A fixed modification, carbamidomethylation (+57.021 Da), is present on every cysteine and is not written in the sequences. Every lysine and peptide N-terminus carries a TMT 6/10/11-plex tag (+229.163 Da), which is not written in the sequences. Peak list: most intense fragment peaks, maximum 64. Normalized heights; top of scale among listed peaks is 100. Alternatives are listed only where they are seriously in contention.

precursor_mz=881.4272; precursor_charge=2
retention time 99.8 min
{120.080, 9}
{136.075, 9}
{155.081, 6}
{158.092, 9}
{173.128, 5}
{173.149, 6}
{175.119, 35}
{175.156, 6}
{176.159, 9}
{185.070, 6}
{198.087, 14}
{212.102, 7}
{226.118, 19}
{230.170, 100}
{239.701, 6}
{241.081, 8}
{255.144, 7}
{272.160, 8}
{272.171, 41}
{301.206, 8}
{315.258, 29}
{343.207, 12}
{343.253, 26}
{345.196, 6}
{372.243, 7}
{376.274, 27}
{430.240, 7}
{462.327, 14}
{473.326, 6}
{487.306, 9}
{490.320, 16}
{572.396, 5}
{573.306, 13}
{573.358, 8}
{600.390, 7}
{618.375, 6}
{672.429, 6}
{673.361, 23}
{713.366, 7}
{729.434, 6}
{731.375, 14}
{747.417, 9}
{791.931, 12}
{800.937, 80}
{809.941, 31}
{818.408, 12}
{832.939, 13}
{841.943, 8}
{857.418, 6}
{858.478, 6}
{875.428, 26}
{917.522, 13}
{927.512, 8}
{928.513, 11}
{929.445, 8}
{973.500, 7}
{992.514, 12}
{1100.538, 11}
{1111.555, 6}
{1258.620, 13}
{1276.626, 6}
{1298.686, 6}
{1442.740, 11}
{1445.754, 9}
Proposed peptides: {"IFM[Oxidation]VGES[Phospho]PQVSSR": "very likely"}
Molecular formula: C70[13C]4H122N18[15N]O26PS
Calculated mass: 1760.8371 Da
Precursor error: +1.5 ppm
Explained intensity: 31%
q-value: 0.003
Source protein: DNA helicase B (HELB, Q8NG08)
Order not fixed by the main ion series: M3-S7, P8-S12
Marked peaks:
{120.080, 9} imm. F
{136.075, 9} unassigned
{155.081, 6} unassigned
{158.092, 9} y1-NH3
{173.128, 5} unassigned
{173.149, 6} unassigned
{175.119, 35} y1
{175.156, 6} unassigned
{176.159, 9} unassigned
{185.070, 6} unassigned
{198.087, 14} unassigned
{212.102, 7} unassigned
{226.118, 19} unassigned
{230.170, 100} intact tag
{239.701, 6} unassigned
{241.081, 8} unassigned
{255.144, 7} unassigned
{272.160, 8} unassigned
{272.171, 41} unassigned
{301.206, 8} unassigned
{315.258, 29} a1
{343.207, 12} unassigned
{343.253, 26} b1
{345.196, 6} unassigned
{372.243, 7} unassigned
{376.274, 27} unassigned
{430.240, 7} y4-H2O
{462.327, 14} a2
{473.326, 6} unassigned
{487.306, 9} unassigned
{490.320, 16} b2
{572.396, 5} unassigned
{573.306, 13} unassigned
{573.358, 8} b3-CH4SO
{600.390, 7} unassigned
{618.375, 6} unassigned
{672.429, 6} b4-CH4SO
{673.361, 23} y6
{713.366, 7} unassigned
{729.434, 6} unassigned
{731.375, 14} unassigned
{747.417, 9} unassigned
{791.931, 12} unassigned
{800.937, 80} unassigned
{809.941, 31} unassigned
{818.408, 12} unassigned
{832.939, 13} unassigned
{841.943, 8} unassigned
{857.418, 6} unassigned
{858.478, 6} unassigned
{875.428, 26} unassigned
{917.522, 13} unassigned
{927.512, 8} unassigned
{928.513, 11} unassigned
{929.445, 8} unassigned
{973.500, 7} unassigned
{992.514, 12} unassigned
{1100.538, 11} unassigned
{1111.555, 6} unassigned
{1258.620, 13} unassigned
{1276.626, 6} unassigned
{1298.686, 6} unassigned
{1442.740, 11} unassigned
{1445.754, 9} unassigned

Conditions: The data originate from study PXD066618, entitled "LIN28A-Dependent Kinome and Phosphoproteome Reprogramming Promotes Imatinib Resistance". In terms of species, the sample is from Homo sapiens. SP3 cleanup, LysC/trypsin digestion, TMT-11plex labelling with pervanadate-treated pTyr booster channel; SH2-superbinder pTyr enrichment then Ti4+-IMAC pSer/pThr enrichment; high-pH reversed-phase fractionation; nanoLC C18 on a Q Exactive Plus in DDA mode. Conditions of this sample: material: cells; medium: IMDM with GlutaMAX and 10% fetal bovine serum; extract: pSer/pThr phosphopeptides (Ti4+-IMAC). The proteins underwent trypsin digestion. Fragmentation: HCD; instrument: Q Exactive Plus.